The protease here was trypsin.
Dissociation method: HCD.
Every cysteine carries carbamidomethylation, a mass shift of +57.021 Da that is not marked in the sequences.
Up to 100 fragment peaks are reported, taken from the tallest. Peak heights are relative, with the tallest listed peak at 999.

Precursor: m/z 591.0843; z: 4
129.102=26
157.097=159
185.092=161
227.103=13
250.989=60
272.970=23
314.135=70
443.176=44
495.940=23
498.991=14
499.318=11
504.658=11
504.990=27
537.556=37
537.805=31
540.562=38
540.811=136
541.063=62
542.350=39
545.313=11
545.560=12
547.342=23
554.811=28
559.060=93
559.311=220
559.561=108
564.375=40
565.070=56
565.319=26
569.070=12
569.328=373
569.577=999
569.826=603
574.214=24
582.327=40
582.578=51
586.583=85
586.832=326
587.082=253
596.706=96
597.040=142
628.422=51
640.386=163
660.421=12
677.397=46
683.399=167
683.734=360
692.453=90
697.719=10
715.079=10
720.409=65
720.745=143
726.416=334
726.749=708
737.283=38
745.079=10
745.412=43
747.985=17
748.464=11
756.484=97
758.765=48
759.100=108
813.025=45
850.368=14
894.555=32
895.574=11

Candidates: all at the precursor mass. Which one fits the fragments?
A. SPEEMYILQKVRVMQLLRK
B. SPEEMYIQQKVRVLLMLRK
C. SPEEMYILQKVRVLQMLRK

Choose B, SPEEMYIQQKVRVLLMLRK. The matched b and y ions number 16 for A, 21 for B and 17 for C.

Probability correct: 99%
Matched peaks: y4 (547.342), y5 (660.421), y9^2 (564.375), y10^2 (628.422), y11^2 (692.453), y12^2 (756.484), y12^3 (504.658), y13^2 (813.025), y13^3 (542.350), y14^2 (894.555), y14^3 (596.706), y15^3 (640.386), y16^3 (683.399), y17^3 (726.416), y18^3 (758.765), y18^4 (569.328), b2 (185.092), b3 (314.135), b4 (443.176), b5 (574.214), b6 (737.283), b7 (850.368), y1-H2O (129.102), a2 (157.097), precursor-H2O^4 (586.583), precursor-NH3^4 (586.832), y18^4 isotope (569.577), y18^4 2nd isotope (569.826), precursor-NH3^4 isotope (587.082), y14^3 isotope (597.040), y16^3 isotope (683.734), y17^3 isotope (726.749), y18^3 isotope (759.100)